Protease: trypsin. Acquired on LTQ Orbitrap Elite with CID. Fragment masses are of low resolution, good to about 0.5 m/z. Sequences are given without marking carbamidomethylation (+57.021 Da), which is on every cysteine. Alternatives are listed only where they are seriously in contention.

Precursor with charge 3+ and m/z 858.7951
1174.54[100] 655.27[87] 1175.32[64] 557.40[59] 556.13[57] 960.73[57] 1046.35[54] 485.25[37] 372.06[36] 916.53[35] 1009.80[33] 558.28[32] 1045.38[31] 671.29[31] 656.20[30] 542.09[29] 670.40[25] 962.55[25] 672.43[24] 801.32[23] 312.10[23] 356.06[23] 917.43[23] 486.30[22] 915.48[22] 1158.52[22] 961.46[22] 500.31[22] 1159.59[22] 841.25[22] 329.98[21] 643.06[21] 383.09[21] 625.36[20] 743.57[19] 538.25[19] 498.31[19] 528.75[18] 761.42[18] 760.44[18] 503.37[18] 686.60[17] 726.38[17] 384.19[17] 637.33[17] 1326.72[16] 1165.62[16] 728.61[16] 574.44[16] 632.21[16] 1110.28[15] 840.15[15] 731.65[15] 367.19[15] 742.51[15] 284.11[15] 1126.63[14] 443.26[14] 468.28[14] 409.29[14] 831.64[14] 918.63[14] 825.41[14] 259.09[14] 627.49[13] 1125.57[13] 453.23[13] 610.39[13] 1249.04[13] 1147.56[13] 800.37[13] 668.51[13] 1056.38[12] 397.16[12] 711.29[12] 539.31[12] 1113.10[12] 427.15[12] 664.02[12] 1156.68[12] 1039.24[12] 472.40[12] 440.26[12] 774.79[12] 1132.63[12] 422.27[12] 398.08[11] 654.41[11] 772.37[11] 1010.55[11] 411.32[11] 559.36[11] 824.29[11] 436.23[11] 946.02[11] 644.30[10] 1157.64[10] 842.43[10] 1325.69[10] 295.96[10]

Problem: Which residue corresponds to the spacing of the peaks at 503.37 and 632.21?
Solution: A residue mass of 129.04, that of glutamate (E), matches the observed gap of 128.84.

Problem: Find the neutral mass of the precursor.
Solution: With 1.00728 as the proton mass, (m/z − 1.00728) × 3 = 2573.363 Da.

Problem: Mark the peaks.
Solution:
503.37 y5
632.21 y6
760.44 y8
962.55 y10
1147.56 y12
960.73 y20++
1009.80 y21++
1045.38 y22++
1110.28 y23++
1174.54 y24++
356.06 b3
485.25 b4
556.13 b5
655.27 b6
671.29 b13++
538.25 b5-H2O
656.20 b6 13C

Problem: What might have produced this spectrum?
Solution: ILEEAVSTALELASGKSDGAEVAVSK (prob. 99%)

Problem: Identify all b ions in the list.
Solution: b3, b4, b5, b6 and b13.

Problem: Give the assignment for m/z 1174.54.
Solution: For m/z 1174.54, the assignment is y24++: the last 24 residues (EEAVSTALELASGKSDGAEVAVSK), charge 2+.